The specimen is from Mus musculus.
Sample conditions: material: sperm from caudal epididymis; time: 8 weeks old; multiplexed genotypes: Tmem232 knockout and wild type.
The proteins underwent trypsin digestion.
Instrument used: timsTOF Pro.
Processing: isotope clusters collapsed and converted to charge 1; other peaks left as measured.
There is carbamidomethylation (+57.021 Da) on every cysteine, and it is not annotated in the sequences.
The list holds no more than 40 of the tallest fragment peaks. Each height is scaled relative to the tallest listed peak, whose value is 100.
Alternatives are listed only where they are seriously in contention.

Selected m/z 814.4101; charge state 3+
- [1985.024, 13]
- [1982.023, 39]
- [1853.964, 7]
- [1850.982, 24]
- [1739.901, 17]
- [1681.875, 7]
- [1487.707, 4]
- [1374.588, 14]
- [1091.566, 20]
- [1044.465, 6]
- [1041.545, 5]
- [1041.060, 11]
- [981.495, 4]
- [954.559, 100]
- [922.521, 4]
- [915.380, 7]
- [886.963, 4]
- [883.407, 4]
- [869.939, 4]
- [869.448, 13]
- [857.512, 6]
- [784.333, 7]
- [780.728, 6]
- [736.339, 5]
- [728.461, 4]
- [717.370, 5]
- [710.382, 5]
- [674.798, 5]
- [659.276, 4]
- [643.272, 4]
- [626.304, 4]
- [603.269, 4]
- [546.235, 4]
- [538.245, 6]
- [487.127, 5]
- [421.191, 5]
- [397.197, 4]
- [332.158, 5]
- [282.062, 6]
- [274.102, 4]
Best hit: not identified